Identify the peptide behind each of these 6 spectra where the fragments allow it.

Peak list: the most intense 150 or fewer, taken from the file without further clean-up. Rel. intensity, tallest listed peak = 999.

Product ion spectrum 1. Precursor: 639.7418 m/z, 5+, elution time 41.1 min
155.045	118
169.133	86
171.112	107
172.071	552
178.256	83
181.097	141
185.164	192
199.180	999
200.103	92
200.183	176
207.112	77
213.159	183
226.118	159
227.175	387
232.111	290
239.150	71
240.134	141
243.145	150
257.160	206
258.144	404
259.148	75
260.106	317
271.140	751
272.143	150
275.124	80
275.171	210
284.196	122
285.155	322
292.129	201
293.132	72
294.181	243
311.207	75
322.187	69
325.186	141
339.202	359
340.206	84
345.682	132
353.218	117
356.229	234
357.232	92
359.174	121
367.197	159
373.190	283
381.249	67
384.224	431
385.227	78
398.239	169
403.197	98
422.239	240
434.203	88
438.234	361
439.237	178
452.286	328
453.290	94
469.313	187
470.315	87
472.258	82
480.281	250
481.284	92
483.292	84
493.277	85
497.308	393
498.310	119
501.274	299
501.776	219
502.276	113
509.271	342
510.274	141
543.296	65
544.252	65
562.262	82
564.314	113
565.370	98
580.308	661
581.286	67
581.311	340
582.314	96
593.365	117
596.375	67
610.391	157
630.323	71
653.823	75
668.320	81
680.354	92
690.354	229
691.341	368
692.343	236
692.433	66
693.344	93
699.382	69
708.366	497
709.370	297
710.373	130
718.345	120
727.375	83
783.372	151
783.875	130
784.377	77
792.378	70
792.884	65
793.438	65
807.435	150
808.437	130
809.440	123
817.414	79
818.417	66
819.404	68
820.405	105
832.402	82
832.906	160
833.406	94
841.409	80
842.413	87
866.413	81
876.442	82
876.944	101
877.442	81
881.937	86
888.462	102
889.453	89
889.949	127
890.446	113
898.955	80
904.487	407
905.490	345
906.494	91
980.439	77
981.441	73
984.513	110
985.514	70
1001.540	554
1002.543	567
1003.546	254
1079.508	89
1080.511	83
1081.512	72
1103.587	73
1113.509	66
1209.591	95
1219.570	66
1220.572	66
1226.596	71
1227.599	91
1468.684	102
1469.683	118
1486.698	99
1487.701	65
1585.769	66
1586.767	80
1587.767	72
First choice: LLGNVLVC[Carbamidomethyl]VLAHHFGK[Carboxymethyl]EFTPPVQAAYQK
Conf.: doubtful, 30%
Runners-up: none
Fragment assignments: 199.180 (a_2), 271.140 (internal GNV), 580.308 (y_5), 1002.543 (y_9 M+1), 1001.540 (y_9), 708.366 (y_6), 384.224 (internal LGNV), 904.487 (y_8), 258.144 (y_2-NH3), 497.308 (b_5), 227.175 (b_2), 691.341 (y_6-NH3), 438.234 (y_3), 905.490 (y_8 M+1), 509.271 (y_4), 581.311 (y_5 M+1), 285.155 (internal LGN), 501.274 (y_9(2+)), 709.370 (y_6 M+1), 373.190 (internal LVC[Carbamidomethyl]), 1003.546 (y_9 M+2), 480.281 (b_5-NH3), 294.181 (internal PPV), 422.239 (internal PPVQ), 692.343 (y_6-NH3 M+1), 501.776 (y_9(2+) M+1), 275.171 (y_2), 257.160 (y_2-H2O), 469.313 (a_5), 439.237 (y_3 M+1), 200.183 (a_2 M+1), 398.239 (b_4), 610.391 (b_6), 807.435 (y_7), 272.143 (internal GNV M+1), 510.274 (y_4 M+1), 325.186 (internal PVQ), 808.437 (y_7 M+1), 710.373 (y_6 M+2), 809.440 (y_7 M+2), 284.196 (b_3), 359.174 (internal VC[Carbamidomethyl]V), 498.310 (b_5 M+1), 593.365 (b_6-NH3), 564.314 (internal PPVQAA), 502.276 (y_9(2+) M+2), 984.513 (y_9-NH3), 876.944 (y_15-NH3(2+) M+1), 582.314 (y_5 M+2), 693.344 (y_6-NH3 M+2), 481.284 (b_5-NH3 M+1), 906.494 (y_8 M+2), 434.203 (internal QAAY), 470.315 (a_5 M+1), 493.277 (internal PPVQA), 472.258 (internal VLVC[Carbamidomethyl]), 876.442 (y_15-NH3(2+)), 877.442 (y_15-NH3(2+) M+2), 385.227 (internal LGNV M+1), 259.148 (y_2-NH3 M+1), 630.323 (internal PVQAAY), 985.514 (y_9-NH3 M+1), 322.187 (internal LAH), 692.433 (b_7-NH3)

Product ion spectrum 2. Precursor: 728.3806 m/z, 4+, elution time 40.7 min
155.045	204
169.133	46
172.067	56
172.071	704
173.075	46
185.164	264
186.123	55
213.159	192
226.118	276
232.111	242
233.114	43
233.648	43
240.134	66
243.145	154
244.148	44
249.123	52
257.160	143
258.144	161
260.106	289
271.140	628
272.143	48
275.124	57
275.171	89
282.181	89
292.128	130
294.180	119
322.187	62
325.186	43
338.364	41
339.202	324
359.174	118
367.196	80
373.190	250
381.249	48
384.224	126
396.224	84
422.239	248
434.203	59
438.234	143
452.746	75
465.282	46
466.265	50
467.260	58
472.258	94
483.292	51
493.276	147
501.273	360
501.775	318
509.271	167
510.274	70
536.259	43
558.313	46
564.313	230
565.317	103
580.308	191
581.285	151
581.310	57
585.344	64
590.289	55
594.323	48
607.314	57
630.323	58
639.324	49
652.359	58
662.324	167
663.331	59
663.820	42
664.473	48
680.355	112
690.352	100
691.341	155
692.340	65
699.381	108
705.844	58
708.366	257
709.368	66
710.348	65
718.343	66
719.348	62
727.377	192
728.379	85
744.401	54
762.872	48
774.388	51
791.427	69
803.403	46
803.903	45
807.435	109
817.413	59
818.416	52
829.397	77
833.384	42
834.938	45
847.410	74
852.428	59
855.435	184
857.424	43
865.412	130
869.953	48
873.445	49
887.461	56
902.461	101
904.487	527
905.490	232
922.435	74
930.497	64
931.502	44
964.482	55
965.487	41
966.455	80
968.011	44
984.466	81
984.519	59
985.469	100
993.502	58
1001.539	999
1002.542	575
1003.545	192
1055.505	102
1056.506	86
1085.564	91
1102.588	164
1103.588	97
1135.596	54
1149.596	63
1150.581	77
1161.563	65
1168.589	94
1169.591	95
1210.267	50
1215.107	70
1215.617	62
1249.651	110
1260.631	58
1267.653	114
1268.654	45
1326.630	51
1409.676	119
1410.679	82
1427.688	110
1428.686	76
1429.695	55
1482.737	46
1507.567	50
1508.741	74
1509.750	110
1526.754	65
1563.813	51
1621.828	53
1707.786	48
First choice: GNVLVC[Carbamidomethyl]VLAHHFGKEFTPPVQAAYQK
Conf.: confident, 99%
Runners-up: none
Modifications: carbamidomethylation on C6 | Backbone bonds with an ion: 15 of 25 | Peptide ends: one end was not made by the enzyme | Order not fixed by the main ion series: G1-N2, C6-F12, G13-E15, Q25-K26
Fragment assignments: 1001.539 (y_9), 172.071 (b_2), 271.140 (b_3), 1002.542 (y_9 M+1), 904.487 (y_8), 501.273 (y_9(2+)), 501.775 (y_9(2+) M+1), 260.106 (internal VC[Carbamidomethyl]), 185.164 (internal VL-CO), 708.366 (y_6), 373.190 (internal LVC[Carbamidomethyl]), 422.239 (internal PPVQ), 232.111 (internal VC[Carbamidomethyl]-CO), 905.490 (y_8 M+1), 564.313 (internal PPVQAA), 155.045 (b_2-NH3), 1003.545 (y_9 M+2), 213.159 (internal VL), 580.308 (y_5), 509.271 (y_4), 1102.588 (y_10), 258.144 (y_2-NH3), 691.341 (y_6-NH3), 243.145 (a_3), 493.276 (internal PPVQA), 438.234 (y_3), 257.160 (y_2-H2O), 292.128 (internal YQ), 384.224 (b_4), 294.180 (internal PPV), 359.174 (internal VC[Carbamidomethyl]V), 1249.651 (y_11), 807.435 (y_7), 565.317 (internal PPVQAA M+1), 1103.588 (y_10 M+1), 472.258 (internal VLVC[Carbamidomethyl]), 1085.564 (y_10-NH3), 275.171 (y_2), 728.379 (p(4+)), 396.224 (internal PVQA), 367.196 (b_4-NH3), 452.746 (y_8(2+)), 510.274 (y_4 M+1), 709.368 (y_6 M+1), 692.340 (y_6-NH3 M+1), 322.187 (internal LAH), 984.519 (y_9-NH3), 434.203 (internal QAAY), 467.260 (internal PVQAA), 630.323 (internal PVQAAY), 581.310 (y_5 M+1), 275.124 (internal HH), 887.461 (y_8-NH3), 186.123 (internal GK), 249.123 (internal FT), 1563.813 (y_14), 483.292 (b_5), 466.265 (b_5-NH3), 272.143 (b_3 M+1), 465.282 (b_5-H2O), 173.075 (b_2 M+1), 244.148 (a_3 M+1), 325.186 (internal PVQ), 233.114 (internal VC[Carbamidomethyl]-CO M+1)

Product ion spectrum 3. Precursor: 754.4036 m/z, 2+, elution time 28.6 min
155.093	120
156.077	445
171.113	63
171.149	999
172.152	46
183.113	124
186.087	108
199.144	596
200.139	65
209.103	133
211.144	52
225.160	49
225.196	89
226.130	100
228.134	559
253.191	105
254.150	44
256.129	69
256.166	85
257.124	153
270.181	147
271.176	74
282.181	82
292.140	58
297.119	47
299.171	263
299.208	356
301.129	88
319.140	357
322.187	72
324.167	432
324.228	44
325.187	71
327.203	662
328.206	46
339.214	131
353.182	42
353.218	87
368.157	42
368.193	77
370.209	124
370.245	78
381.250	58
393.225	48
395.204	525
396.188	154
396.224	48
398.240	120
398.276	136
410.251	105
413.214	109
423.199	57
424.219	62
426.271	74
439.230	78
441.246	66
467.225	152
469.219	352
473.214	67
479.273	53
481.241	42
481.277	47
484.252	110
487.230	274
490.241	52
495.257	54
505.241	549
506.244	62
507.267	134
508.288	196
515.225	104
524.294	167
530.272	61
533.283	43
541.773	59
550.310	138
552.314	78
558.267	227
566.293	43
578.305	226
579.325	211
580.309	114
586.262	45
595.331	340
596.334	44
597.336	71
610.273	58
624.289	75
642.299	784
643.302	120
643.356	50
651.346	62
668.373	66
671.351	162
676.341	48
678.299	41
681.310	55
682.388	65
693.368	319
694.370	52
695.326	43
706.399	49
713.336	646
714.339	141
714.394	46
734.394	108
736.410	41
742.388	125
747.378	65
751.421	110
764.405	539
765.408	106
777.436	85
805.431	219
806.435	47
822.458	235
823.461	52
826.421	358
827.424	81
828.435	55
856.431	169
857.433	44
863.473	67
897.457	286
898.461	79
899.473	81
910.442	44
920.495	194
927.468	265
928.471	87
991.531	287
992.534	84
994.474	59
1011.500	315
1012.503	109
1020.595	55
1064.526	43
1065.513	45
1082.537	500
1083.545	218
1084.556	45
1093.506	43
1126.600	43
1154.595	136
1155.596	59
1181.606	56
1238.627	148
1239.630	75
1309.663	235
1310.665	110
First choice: VVAGVANALAHK[Carboxymethyl]YH
Conf.: leaning, 75%
Runners-up: none
Fragment assignments: 171.149 (a_2), 642.299 (y_4), 327.203 (b_4), 713.336 (y_5), 199.144 (b_2), 228.134 (internal VAG), 505.241 (y_3), 395.204 (internal AHK[Carboxymethyl]), 1082.537 (y_9), 156.077 (y_1), 324.167 (internal HK[Carboxymethyl]), 826.421 (y_6), 319.140 (y_2), 299.208 (a_4), 1011.500 (y_8), 897.457 (y_7), 487.230 (y_3-H2O), 299.171 (internal NAL), 1309.663 (y_12), 558.267 (internal AHK[Carboxymethyl]Y), 1083.545 (y_9 M+1), 508.288 (internal LAHK[Carboxymethyl]), 257.124 (internal ANA), 1238.627 (y_11), 270.181 (b_3), 714.339 (y_5 M+1), 398.276 (a_5), 209.103 (internal AH), 370.209 (internal ANAL), 643.302 (y_4 M+1), 1310.665 (y_12 M+1), 1012.503 (y_8 M+1), 186.087 (internal AN), 301.129 (y_2-H2O), 256.166 (internal ALA), 827.424 (y_6 M+1), 899.473 (y_7 M+2), 898.461 (y_7 M+1), 624.289 (y_4-H2O), 1239.630 (y_11 M+1), 426.271 (b_5), 322.187 (internal LAH), 682.388 (b_8), 171.113 (internal VA), 506.244 (y_3 M+1), 994.474 (y_8-NH3), 541.773 (y_9(2+)), 1181.606 (y_10), 828.435 (y_6 M+2), 393.225 (internal ALAH), 328.206 (b_4 M+1), 172.152 (a_2 M+1), 1065.513 (y_9-NH3), 1084.556 (y_9 M+2)

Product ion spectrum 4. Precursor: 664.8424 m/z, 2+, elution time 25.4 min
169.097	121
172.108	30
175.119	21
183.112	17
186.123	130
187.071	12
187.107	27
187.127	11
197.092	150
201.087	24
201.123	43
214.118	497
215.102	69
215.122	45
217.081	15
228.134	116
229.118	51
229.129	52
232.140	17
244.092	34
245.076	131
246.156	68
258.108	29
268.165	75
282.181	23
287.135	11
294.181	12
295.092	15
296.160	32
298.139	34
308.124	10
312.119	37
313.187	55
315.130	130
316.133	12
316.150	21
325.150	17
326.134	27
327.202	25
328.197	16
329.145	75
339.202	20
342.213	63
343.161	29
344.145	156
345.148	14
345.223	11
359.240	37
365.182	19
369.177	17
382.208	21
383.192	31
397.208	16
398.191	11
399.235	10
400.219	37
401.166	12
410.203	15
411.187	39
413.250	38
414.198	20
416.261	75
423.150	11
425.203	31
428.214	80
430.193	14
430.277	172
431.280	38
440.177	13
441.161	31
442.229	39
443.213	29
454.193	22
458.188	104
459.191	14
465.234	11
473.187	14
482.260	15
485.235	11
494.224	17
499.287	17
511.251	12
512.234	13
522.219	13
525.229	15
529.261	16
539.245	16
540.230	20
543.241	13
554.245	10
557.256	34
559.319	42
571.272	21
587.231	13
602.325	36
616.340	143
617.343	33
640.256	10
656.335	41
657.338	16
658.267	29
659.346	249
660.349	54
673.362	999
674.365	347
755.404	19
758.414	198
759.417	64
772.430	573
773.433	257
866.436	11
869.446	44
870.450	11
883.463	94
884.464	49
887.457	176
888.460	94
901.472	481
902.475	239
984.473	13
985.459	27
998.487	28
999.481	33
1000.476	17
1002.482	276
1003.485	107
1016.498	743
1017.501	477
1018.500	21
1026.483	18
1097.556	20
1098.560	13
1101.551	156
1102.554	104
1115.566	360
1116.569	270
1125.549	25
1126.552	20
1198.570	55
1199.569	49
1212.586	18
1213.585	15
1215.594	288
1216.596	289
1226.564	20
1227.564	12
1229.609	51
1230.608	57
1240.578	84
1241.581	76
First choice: VNVDEVGGEALGR[Methyl]
Conf.: fairly confident, 85%
Runners-up: none
Modifications: methylation on R13 | Backbone bonds with an ion: 11 of 12 | Order not fixed by the main ion series: G12-R13
Fragment assignments: 673.362 (y_7), 1016.498 (y_10), 772.430 (y_8), 214.118 (b_2), 901.472 (y_9), 1017.501 (y_10 M+1), 1115.566 (y_11), 674.365 (y_7 M+1), 1116.569 (y_11 M+1), 773.433 (y_8 M+1), 902.475 (y_9 M+1), 430.277 (y_4), 344.145 (internal VDE), 197.092 (b_2-NH3), 616.340 (y_6), 245.076 (internal DE), 315.130 (internal GGEA), 186.123 (a_2), 458.188 (internal NVDE), 883.463 (y_9-H2O), 428.214 (b_4), 329.145 (internal NVD), 215.102 (internal VD), 246.156 (y_2), 342.213 (y_3-NH3), 1230.608 (y_12 M+1), 313.187 (b_3), 229.129 (y_2-NH3), 229.118 (internal EV), 1229.609 (y_12), 884.464 (y_9-H2O M+1), 215.122 (b_2 M+1), 201.123 (internal EV-CO), 559.319 (y_5), 411.187 (b_4-NH3), 413.250 (y_4-NH3), 431.280 (y_4 M+1), 359.240 (y_3), 400.219 (a_4), 244.092 (internal GGE), 557.256 (b_5), 617.343 (y_6 M+1), 999.481 (y_10-NH3), 296.160 (b_3-NH3), 172.108 (y_1-NH3), 443.213 (internal VDEV), 343.161 (internal EVGG), 258.108 (internal GEA), 998.487 (y_10-H2O), 326.134 (internal VDE-H2O), 187.107 (internal VD-CO), 201.087 (internal EA), 1018.500 (y_10 M+2), 1097.556 (y_11-H2O), 540.230 (b_5-NH3), 755.404 (y_8-NH3), 1212.586 (y_12-NH3), 1000.476 (y_10-NH3 M+1), 529.261 (a_5), 539.245 (b_5-H2O), 217.081 (internal DE-CO), 410.203 (b_4-H2O), 1213.585 (y_12-NH3 M+1), 345.148 (internal VDE M+1), 459.191 (internal NVDE M+1), 1098.560 (y_11-H2O M+1), 401.166 (internal DEVG), 187.071 (internal GE), 316.133 (internal GGEA M+1), 187.127 (a_2 M+1)

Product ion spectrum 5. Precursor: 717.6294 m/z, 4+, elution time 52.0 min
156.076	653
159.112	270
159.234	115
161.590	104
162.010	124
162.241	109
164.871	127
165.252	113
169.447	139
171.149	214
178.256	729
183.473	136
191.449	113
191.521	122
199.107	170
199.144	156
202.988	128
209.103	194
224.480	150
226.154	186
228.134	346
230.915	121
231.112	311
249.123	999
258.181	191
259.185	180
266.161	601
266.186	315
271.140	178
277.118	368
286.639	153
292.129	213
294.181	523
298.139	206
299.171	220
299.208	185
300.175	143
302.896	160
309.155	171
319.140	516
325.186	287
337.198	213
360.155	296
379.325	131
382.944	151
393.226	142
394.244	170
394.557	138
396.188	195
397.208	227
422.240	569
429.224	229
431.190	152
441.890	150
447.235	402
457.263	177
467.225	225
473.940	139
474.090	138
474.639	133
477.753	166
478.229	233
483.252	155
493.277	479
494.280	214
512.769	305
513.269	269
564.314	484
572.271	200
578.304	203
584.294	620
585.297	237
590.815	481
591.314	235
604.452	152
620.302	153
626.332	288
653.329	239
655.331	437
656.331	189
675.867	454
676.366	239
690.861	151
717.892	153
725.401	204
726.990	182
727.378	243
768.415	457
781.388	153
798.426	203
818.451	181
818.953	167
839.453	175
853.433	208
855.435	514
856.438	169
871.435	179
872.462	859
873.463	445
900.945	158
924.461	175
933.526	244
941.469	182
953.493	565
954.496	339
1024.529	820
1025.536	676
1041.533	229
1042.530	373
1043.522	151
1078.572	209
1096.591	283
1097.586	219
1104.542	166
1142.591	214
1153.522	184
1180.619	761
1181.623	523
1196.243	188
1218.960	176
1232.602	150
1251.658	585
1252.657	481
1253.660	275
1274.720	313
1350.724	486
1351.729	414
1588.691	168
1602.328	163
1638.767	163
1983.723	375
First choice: EFTPPVQAAYQK[Carboxymethyl]VVAGVANALAHKYH
Conf.: leaning, 75%
Runners-up: none
Fragment assignments: 249.123 (a_2), 1024.529 (y_9), 1180.619 (y_11), 1025.536 (y_9 M+1), 156.076 (y_1), 584.294 (y_4), 266.161 (internal HK), 1251.658 (y_12), 422.240 (internal PPVQ), 953.493 (y_8), 294.181 (internal PPV), 1181.623 (y_11 M+1), 319.140 (y_2), 1350.724 (y_13), 564.314 (internal PPVQAA), 590.815 (y_11(2+)), 1252.657 (y_12 M+1), 493.277 (internal PPVQA), 768.415 (y_6), 675.867 (y_13(2+)), 655.331 (y_5), 1351.729 (y_13 M+1), 447.235 (y_3), 277.118 (b_2), 228.134 (internal VQ), 954.496 (y_8 M+1), 512.769 (y_9(2+)), 360.155 (b_3-H2O), 626.332 (y_12(2+)), 325.186 (internal PVQ), 1253.660 (y_12 M+2), 513.269 (y_9(2+) M+1), 676.366 (y_13(2+) M+1), 653.329 (b_6-H2O), 585.297 (y_4 M+1), 591.314 (y_11(2+) M+1), 478.229 (internal YQK[Carboxymethyl]), 429.224 (y_3-H2O), 1041.533 (b_20-H2O(2+)), 299.171 (internal VQA), 171.149 (internal VV-CO), 1142.591 (b_22(2+)), 494.280 (internal PPVQA M+1), 292.129 (internal YQ), 337.198 (internal AHK), 725.401 (y_14(2+)), 798.426 (y_22(3+)), 572.271 (b_5), 209.103 (internal AH), 656.331 (y_5 M+1), 941.469 (b_9), 818.451 (y_15(2+)), 271.140 (internal QAA), 839.453 (y_7), 199.107 (internal TP), 818.953 (y_15(2+) M+1), 1104.542 (b_10), 199.144 (internal VV), 781.388 (b_7-H2O), 1232.602 (b_11), 393.226 (internal ALAH)

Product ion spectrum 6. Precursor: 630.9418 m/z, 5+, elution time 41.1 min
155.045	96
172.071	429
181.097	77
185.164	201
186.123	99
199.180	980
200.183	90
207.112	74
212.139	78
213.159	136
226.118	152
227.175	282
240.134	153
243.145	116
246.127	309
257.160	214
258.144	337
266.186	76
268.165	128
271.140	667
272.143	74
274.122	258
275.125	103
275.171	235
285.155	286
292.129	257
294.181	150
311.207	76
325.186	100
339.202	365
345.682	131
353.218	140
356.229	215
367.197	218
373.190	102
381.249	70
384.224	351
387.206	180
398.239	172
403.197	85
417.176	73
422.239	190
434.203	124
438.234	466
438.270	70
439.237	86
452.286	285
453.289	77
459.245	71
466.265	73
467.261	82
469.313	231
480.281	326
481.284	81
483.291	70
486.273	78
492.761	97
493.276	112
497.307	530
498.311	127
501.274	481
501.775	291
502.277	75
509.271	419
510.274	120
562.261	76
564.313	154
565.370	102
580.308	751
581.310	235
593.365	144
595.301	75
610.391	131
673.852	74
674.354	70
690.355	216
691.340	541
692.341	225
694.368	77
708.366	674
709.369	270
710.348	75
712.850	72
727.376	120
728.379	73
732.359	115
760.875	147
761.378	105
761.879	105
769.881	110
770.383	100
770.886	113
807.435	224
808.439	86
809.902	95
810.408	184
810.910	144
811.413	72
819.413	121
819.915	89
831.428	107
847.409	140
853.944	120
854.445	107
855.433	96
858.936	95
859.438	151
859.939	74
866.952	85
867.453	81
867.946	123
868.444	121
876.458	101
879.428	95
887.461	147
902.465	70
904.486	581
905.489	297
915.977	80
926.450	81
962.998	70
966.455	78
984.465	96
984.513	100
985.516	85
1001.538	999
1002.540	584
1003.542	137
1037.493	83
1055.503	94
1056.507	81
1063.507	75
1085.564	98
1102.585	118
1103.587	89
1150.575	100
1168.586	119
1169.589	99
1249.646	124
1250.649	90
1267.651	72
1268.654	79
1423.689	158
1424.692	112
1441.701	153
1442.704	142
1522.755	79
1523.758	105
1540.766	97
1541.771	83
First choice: LLGNVLVC[Propionamide]VLAHHFGKEFTPPVQAAYQK
Conf.: tentative, 60%
Runners-up: none
Fragment assignments: 1001.538 (y_9), 199.180 (a_2), 580.308 (y_5), 708.366 (y_6), 271.140 (internal GNV), 1002.540 (y_9 M+1), 904.486 (y_8), 691.340 (y_6-NH3), 497.307 (b_5), 501.274 (y_9(2+)), 438.234 (y_3), 172.071 (internal GN), 509.271 (y_4), 384.224 (internal LGNV), 258.144 (y_2-NH3), 480.281 (b_5-NH3), 246.127 (internal VC[Propionamide]-CO), 905.489 (y_8 M+1), 501.775 (y_9(2+) M+1), 285.155 (internal LGN), 227.175 (b_2), 709.369 (y_6 M+1), 274.122 (internal VC[Propionamide]), 292.129 (internal YQ), 275.171 (y_2), 581.310 (y_5 M+1), 469.313 (a_5), 692.341 (y_6-NH3 M+1), 807.435 (y_7), 257.160 (y_2-H2O), 185.164 (internal VL-CO), 422.239 (internal PPVQ), 387.206 (internal LVC[Propionamide]), 398.239 (b_4), 564.313 (internal PPVQAA), 294.181 (internal PPV), 887.461 (y_8-NH3), 593.365 (b_6-NH3), 1003.542 (y_9 M+2), 213.159 (internal VL), 610.391 (b_6), 498.311 (b_5 M+1), 1249.646 (y_11), 434.203 (internal QAAY), 510.274 (y_4 M+1), 1102.585 (y_10), 493.276 (internal PPVQA), 275.125 (internal HH), 373.190 (internal VC[Propionamide]V), 325.186 (internal PVQ), 984.513 (y_9-NH3), 186.123 (internal GK), 1085.564 (y_10-NH3), 492.761 (y_9-NH3(2+)), 200.183 (a_2 M+1), 1250.649 (y_11 M+1), 1103.587 (y_10 M+1), 808.439 (y_7 M+1), 439.237 (y_3 M+1), 985.516 (y_9-NH3 M+1), 467.261 (internal PVQAA), 481.284 (b_5-NH3 M+1), 486.273 (internal VLVC[Propionamide]), 266.186 (b_3-H2O), 502.277 (y_9(2+) M+2), 272.143 (internal GNV M+1), 459.245 (internal LAHH)

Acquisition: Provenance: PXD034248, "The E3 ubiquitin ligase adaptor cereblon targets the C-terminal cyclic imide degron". The sample is from Homo sapiens. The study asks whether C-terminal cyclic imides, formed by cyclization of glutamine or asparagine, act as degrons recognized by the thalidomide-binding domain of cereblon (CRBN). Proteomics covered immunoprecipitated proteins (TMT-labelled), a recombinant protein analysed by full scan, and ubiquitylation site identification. Immunoprecipitates were reduced, alkylated, digested on S-Trap micro columns with trypsin, TMT-labelled, pooled, and split by high-pH reversed-phase into fractions. They were analysed by LC-MS/MS on Orbitrap Fusion Lumos and LTQ Orbitrap Velos. Digestion protease: trypsin. The fragmentation method was HCD.